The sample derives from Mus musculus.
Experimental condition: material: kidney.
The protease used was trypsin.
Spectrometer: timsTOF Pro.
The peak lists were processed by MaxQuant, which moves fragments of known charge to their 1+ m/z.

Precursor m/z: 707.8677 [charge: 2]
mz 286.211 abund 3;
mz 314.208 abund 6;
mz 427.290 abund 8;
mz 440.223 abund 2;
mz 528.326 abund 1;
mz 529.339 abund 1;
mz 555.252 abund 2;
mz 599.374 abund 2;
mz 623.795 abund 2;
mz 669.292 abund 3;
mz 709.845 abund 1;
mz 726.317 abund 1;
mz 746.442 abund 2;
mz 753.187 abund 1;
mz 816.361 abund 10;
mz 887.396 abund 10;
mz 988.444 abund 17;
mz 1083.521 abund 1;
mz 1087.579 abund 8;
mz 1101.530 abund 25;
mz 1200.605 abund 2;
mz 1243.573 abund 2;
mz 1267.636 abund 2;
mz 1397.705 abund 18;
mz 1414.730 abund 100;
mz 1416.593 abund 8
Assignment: K[+86.0368]VITAFNDGLNH
Est. probability: 90%
Runners-up: none
Modifications: hydroxyisobutyrylation on K1
Share of listed intensity explained: 80%
Bond coverage: 8 of 11
Termini: one end was not made by the enzyme
Fragment annotation:
mz,ion
286.211,a2
314.208,b2
427.290,b3
440.223,y4
555.252,y5
599.374,b5
669.292,y6
746.442,b6
816.361,y7
887.396,y8
988.444,y9
1083.521,y10-H2O
1101.530,y10
1200.605,y11
1414.730,precursor